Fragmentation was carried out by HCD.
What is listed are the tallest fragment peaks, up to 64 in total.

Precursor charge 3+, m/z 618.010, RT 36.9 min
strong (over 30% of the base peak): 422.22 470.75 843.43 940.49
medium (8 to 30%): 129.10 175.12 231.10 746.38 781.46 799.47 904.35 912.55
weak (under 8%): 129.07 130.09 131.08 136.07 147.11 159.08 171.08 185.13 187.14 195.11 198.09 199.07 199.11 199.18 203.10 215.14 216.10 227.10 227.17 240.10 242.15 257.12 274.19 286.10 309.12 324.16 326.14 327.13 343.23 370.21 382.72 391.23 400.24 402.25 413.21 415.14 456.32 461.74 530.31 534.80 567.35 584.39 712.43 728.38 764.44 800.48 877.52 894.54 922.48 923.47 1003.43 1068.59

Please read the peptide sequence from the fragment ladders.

The precursor at m/z 618.010 with charge 3+ has a neutral mass of 1851.008 Da.

Series: y; read from: C-terminus; start: water plus a proton (19.018):
y1 175.12: +156.10 = R
y2 274.19: +99.07 = V
y3 402.25: +128.06 = Q
y4 530.31: +128.06 = Q
y6 746.38: +216.07 = a gap, perhaps D + T, or E + S
y7 843.43: +97.05 = P
y8 940.49: +97.06 = P
Between the last y ion and the whole peptide (MH+): 911.53 = a gap that this step does not resolve

The b series is read from the N-terminus and starts from a proton (1.007):
b? 343.23: +342.22 = a gap that this step does not resolve
b? 456.32: +113.09 = L/I
b? 712.43: +256.11 = maybe Q + Q
b? 799.47: +87.04 = S
b? 912.55: +113.08 = L/I

Reading, N- to C-terminus: <gap 342.22>L<gap 256.11>SLPP<gap 216.07>QQVR (unresolved stretches are given as masses). Each L may be isoleucine.

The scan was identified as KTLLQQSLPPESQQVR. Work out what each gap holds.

Gap 342.22 -> KTL (342.227)
Gap 256.11 -> QQ (256.117)
Gap 216.07 -> ES (216.075)
Peptide mass: 1851.021 Da (calculated).

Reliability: high, 90%
Ions assigned: 175.12: y1; 274.19: y2; 402.25: y3; 530.31: y4; 746.38: y6; 843.43: y7; 422.22: y7^2; 940.49: y8; 470.75: y8^2; 343.23: b3; 456.32: b4; 712.43: b6; 799.47: b7; 400.24: b7^2; 912.55: b8; 413.21: y7-H2O^2; 922.48: y8-H2O; 923.47: y8-NH3; 461.74: y8-H2O^2; 567.35: b5-NH3; 781.46: b7-H2O; 391.23: b7-H2O^2; 894.54: b8-H2O; 187.14: int. TL-CO; 195.11: int. PP; 198.09: int. QS-H2O; 199.11: int. PE-CO; 199.18: int. LL-CO; 215.14: int. TL; 216.10: int. QS; 227.10: int. PE; 227.17: int. LL; 242.15: int. LQ; 257.12: int. QQ; 324.16: int. PPE; 370.21: int. LQQ